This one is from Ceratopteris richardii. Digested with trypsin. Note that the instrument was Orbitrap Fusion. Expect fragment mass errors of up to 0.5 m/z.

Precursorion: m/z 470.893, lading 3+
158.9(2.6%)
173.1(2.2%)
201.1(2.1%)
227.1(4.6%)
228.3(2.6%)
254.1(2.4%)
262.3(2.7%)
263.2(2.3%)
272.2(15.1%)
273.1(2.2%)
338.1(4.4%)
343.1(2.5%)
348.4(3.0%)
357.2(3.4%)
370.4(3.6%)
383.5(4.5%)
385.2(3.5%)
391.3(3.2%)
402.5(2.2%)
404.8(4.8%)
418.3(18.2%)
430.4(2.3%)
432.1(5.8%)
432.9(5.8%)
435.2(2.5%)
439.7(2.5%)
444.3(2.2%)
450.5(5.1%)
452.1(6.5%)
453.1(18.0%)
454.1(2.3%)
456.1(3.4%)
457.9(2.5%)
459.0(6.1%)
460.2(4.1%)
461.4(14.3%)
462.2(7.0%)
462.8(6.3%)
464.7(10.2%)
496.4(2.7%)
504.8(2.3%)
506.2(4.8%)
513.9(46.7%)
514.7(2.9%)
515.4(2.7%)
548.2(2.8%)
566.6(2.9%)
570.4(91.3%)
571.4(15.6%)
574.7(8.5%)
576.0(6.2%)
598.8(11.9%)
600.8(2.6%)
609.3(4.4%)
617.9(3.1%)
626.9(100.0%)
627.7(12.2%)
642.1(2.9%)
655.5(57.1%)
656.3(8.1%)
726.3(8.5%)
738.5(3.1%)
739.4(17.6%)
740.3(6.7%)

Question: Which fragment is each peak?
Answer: 262.3 (y2), 391.3 (y3), 506.2 (y4), 726.3 (y6), 513.9 (y8^2+), 570.4 (y9^2+), 626.9 (y10^2+), 418.3 (y10^3+), 655.5 (y11^2+), 272.2 (b3), 385.2 (b4), 548.2 (b5), 453.1 (b8^2+)

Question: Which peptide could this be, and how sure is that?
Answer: TGLLYHGYDESR [confident]

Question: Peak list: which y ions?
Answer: y2, y3, y4, y6, y8, y9, y10 and y11.

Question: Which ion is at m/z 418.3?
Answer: m/z 418.3 is identified as y10^3+, representing the last 10 residues (LLYHGYDESR), charge 3+.

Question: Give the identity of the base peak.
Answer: It is y10^2+ at m/z 626.9: the last 10 residues (LLYHGYDESR), charge 2+.